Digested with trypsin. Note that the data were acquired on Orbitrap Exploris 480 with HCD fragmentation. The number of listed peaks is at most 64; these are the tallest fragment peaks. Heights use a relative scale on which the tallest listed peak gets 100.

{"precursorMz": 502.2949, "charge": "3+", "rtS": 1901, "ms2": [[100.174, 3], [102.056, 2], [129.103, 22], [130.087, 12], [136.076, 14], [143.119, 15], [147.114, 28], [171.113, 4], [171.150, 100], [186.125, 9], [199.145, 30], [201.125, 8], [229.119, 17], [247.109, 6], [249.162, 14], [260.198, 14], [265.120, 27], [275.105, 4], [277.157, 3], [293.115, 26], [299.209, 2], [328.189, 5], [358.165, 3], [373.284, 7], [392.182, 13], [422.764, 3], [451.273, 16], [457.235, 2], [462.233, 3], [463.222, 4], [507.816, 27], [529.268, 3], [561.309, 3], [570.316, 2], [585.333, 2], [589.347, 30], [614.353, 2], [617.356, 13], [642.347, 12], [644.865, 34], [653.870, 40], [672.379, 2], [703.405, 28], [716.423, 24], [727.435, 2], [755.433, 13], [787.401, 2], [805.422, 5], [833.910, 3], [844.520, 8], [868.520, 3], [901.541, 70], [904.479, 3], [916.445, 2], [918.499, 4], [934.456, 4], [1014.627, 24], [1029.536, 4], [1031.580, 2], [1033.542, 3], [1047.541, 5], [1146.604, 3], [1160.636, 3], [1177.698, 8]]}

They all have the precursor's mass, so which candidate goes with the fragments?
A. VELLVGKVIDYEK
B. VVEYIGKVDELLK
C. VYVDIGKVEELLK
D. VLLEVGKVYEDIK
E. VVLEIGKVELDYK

B = VVEYIGKVDELLK.

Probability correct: 99%
Peak labels:
mz,ion
147.114,y1
260.198,y2
373.284,y3
617.356,y5
716.423,y6
844.520,y7
422.764,y7++
901.541,y8
451.273,y8++
1014.627,y9
507.816,y9++
1177.698,y10
589.347,y10++
653.870,y11++
703.405,y12++
199.145,b2
328.189,b3
129.103,y1-H2O
130.087,y1-NH3
644.865,y11-H2O++
171.150,a2
143.119,internal-IG-CO
171.113,internal-IG
186.125,internal-GK
201.125,internal-VE-CO
229.119,internal-VE
249.162,internal-YI-CO
265.120,internal-EY-CO
275.105,internal-EY-H2O
277.157,internal-YI
293.115,internal-EY
299.209,internal-IGK
358.165,internal-DEL
392.182,internal-VEY
457.235,internal-VDEL
463.222,internal-EYIG
102.056,imm. E
136.076,imm. Y